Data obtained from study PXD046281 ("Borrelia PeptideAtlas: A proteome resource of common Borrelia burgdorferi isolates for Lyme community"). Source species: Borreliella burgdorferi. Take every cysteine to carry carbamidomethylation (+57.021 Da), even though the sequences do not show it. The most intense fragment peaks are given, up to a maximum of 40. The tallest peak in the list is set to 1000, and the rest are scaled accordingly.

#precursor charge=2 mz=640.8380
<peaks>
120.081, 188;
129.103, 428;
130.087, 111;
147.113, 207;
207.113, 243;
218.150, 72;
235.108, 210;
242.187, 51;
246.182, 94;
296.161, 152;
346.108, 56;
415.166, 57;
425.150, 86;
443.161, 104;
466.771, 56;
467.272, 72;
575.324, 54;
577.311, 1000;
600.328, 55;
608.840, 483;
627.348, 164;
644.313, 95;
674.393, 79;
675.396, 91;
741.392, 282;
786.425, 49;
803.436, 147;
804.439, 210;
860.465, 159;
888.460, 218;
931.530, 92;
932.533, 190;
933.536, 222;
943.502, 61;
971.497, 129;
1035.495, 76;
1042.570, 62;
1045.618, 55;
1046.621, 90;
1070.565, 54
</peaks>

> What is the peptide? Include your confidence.
RIEIDNFM(+15.99)VK [0.99]

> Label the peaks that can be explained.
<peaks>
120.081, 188 [F immonium];
129.103, 428 [y1-H2O];
130.087, 111 [y1-NH3];
147.113, 207 [y1];
207.113, 243 [unassigned];
218.150, 72 [unassigned];
235.108, 210 [unassigned];
242.187, 51 [unassigned];
246.182, 94 [y2];
296.161, 152 [unassigned];
346.108, 56 [unassigned];
415.166, 57 [unassigned];
425.150, 86 [unassigned];
443.161, 104 [unassigned];
466.771, 56 [unassigned];
467.272, 72 [unassigned];
575.324, 54 [unassigned];
577.311, 1000 [unassigned];
600.328, 55 [unassigned];
608.840, 483 [parent-CH4SO 2+];
627.348, 164 [b5];
644.313, 95 [unassigned];
674.393, 79 [unassigned];
675.396, 91 [unassigned];
741.392, 282 [b6];
786.425, 49 [unassigned];
803.436, 147 [unassigned];
804.439, 210 [unassigned];
860.465, 159 [a7];
888.460, 218 [b7];
931.530, 92 [unassigned];
932.533, 190 [unassigned];
933.536, 222 [unassigned];
943.502, 61 [unassigned];
971.497, 129 [b8-CH4SO];
1035.495, 76 [b8];
1042.570, 62 [unassigned];
1045.618, 55 [unassigned];
1046.621, 90 [unassigned];
1070.565, 54 [b9-CH4SO]
</peaks>

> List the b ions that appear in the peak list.
b5, b6, b7 and b8.

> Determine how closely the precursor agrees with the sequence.
Error in ppm: +1.6 (calculated m/z 640.8370).